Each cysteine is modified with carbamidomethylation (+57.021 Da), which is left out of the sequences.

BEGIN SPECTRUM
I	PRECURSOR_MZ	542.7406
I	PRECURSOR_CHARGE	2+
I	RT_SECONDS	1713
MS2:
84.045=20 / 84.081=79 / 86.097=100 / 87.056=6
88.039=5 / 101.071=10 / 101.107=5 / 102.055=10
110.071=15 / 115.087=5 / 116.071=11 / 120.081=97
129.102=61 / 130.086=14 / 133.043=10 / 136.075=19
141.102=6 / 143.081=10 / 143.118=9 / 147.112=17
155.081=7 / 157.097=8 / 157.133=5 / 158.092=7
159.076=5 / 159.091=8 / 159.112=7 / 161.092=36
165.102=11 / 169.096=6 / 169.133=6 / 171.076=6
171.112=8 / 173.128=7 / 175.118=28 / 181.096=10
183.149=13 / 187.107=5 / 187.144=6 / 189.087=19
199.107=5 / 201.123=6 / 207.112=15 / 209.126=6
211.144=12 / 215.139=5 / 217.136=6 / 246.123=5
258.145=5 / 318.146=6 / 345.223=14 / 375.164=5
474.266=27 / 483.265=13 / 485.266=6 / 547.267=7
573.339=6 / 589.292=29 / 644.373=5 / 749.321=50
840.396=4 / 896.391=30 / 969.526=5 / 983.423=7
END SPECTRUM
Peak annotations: 175.118 = y1+; 345.223 = y3+; 474.266 = y4+; 589.292 = y5+; 749.321 = y6+; 375.164 = y6++; 896.391 = y7+; 983.423 = y8+; 189.087 = b2+; 158.092 = y1-NH3+; 171.076 = b2-H2O+; 318.146 = b3-H2O+; 161.092 = a2+; 143.118 = internal-GL-CO; 171.112 = internal-GL; 84.045 = E-H2O immonium; 86.097 = L/I immonium; 88.039 = D immonium; 102.055 = E immonium; 120.081 = F immonium; 133.043 = C(cam) immonium
ID: TSFCDEGLR
Confidence in the match: confident, 99%
Alternative assignments: -
Monoisotopic mass: 1083.4655 Da
Mass error: +1.0 ppm
Matched intensity: 53%
Bonds covered: 7 of 8
Organism: Phaeodactylum tricornutum

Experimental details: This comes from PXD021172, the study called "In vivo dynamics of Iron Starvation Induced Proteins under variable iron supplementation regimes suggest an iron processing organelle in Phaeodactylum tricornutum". Sample: Phaeodactylum tricornutum. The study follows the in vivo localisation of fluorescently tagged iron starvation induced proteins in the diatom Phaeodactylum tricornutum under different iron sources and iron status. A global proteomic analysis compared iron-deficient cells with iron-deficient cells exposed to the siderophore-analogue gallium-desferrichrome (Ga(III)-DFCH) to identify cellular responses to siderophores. Sample conditions: material: cells. Digested with trypsin. Run on Q Exactive Plus.